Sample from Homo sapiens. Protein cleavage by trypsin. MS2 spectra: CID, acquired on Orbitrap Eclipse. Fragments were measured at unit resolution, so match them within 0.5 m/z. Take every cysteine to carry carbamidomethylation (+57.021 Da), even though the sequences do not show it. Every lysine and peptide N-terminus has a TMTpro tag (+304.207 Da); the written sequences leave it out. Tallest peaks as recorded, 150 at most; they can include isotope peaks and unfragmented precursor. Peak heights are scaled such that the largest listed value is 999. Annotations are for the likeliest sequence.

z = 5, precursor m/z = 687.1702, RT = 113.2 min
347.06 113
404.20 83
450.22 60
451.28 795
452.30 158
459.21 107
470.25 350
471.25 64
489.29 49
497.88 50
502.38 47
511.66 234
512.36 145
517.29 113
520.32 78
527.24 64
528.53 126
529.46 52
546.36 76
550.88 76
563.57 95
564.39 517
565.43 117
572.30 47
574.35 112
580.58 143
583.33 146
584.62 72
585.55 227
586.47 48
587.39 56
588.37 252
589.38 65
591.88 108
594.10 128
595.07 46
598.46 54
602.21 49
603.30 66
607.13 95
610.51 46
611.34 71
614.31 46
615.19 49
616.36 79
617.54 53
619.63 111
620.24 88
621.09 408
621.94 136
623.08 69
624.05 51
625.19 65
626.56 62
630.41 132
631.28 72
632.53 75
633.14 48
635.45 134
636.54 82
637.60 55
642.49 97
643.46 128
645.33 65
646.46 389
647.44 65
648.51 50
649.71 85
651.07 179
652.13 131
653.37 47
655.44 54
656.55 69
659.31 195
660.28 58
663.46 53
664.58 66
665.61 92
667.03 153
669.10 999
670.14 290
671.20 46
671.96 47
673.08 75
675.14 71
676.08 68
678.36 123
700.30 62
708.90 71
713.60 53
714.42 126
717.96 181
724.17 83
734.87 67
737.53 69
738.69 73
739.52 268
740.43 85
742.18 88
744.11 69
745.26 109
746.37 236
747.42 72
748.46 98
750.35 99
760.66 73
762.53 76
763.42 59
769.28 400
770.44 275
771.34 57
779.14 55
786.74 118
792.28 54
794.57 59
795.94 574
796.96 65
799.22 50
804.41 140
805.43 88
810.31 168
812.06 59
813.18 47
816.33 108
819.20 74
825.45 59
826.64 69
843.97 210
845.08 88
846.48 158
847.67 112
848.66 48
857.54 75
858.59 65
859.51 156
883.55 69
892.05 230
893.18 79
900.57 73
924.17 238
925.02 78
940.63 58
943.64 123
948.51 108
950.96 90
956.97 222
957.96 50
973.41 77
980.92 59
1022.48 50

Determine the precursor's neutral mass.
Multiplying (m/z − 1.00728) by 5 gives a neutral mass of 3430.815 Da.

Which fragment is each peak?
* 451.28 = y1 +K
* 564.39 = y2 +I
* 635.45 = y3 +A
* 404.20 = b1 +V
* 517.29 = b2 +L
* 630.41 = b3 +L
* 859.51 = b5 +DN
* 1022.48 = b6 +Y
* 892.05 = b12^2
* 948.51 = b13^2 +L
* 452.30 = y1 M+1
* 565.43 = y2 M+1
* 631.28 = b3 M+1

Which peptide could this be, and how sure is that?
VLLDNYCFPENLLGM[+15.9949]QEAIQQAIK (confidence 0.99)

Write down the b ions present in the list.
b1, b2, b3, b5, b6, b12 and b13.

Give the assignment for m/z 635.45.
That peak, m/z 635.45, is y3: the last 3 residues (AIK), charge 1+.

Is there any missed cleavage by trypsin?
None were missed.

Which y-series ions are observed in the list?
y1, y2 and y3.